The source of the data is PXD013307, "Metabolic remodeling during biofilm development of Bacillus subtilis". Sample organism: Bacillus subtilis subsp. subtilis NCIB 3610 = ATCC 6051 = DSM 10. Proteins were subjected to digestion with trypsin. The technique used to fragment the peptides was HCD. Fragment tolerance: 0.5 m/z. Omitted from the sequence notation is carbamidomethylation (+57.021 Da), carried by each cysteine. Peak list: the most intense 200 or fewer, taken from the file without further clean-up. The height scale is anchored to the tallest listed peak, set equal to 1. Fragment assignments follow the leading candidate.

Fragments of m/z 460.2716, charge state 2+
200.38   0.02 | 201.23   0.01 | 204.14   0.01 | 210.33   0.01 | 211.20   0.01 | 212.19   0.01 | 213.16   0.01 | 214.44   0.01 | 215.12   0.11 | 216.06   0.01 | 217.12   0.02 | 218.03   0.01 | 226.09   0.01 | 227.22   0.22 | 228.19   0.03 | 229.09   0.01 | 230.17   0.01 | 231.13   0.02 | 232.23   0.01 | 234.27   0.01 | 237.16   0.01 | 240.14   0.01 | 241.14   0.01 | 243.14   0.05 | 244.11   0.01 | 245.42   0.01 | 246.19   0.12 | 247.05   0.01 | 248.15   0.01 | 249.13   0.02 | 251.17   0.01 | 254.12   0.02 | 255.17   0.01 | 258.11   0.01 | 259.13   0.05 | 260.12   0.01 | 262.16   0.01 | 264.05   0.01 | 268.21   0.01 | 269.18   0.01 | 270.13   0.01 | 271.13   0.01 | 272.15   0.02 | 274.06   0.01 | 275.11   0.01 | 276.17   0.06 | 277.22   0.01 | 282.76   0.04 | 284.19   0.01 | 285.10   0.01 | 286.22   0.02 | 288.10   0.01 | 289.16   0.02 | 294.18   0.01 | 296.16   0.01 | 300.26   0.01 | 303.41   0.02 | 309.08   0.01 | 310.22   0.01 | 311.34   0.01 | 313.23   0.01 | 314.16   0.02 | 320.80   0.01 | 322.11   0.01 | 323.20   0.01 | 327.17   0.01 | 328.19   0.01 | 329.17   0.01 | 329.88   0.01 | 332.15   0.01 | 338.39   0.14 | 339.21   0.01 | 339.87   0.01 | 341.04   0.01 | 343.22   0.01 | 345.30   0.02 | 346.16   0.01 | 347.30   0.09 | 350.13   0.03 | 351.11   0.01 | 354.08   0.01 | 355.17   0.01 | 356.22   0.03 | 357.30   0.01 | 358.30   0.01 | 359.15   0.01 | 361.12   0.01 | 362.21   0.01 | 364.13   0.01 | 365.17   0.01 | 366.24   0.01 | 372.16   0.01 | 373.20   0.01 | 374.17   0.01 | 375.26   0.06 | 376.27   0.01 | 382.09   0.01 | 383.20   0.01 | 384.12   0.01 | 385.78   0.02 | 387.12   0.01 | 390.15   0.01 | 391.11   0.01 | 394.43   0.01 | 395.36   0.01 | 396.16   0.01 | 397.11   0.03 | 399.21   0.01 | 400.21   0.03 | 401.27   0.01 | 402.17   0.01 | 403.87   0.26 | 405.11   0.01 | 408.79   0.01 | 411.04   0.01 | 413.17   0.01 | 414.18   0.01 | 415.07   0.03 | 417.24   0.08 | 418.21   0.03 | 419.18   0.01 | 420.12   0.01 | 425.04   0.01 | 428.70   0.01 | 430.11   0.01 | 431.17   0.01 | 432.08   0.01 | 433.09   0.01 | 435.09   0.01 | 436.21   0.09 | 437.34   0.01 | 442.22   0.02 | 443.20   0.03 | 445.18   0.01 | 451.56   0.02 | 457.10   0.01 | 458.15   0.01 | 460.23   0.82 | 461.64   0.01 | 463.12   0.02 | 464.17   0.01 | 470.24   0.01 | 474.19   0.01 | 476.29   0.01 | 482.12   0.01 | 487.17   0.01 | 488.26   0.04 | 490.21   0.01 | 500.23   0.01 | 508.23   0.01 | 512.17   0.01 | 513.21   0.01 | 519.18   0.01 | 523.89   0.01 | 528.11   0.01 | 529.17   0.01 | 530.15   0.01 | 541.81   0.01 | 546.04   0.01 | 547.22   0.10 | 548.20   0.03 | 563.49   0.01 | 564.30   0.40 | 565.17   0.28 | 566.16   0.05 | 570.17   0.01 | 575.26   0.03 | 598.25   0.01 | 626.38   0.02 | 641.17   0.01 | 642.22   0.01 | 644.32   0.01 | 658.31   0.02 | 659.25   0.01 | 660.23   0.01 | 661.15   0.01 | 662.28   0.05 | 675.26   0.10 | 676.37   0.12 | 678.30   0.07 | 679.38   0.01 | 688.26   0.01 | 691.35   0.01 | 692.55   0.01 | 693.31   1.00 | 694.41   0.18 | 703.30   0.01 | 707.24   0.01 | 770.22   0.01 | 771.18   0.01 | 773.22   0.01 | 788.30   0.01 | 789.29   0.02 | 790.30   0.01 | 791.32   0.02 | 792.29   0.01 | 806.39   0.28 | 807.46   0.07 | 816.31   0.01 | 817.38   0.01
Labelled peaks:
y3	417.24
y4	564.30
y4++	282.76
y5	693.31
y5++	347.30
y6	806.39
y6++	403.87
b2	227.22
b3	356.22
y2-NH3	286.22
y3-NH3	400.21
y4-NH3	547.22
y5-H2O	675.26
y5-NH3	676.37
b3 iso1	357.30
y3-NH3 iso1	401.27
y3 iso1	418.21
y4-NH3 iso1	548.20
y5 iso1	694.41
y6 iso1	807.46
Call: LLEFNRK [0.98]
Modified residues: none
Chemical formula: C42H70N12O11
Calculated monoisotopic mass: 918.5287 Da
Matched intensity: 47%
Bond coverage: 4 of 6
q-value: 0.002
Observed mass: 918.529 Da
Order not shown by the fragments: N5-K7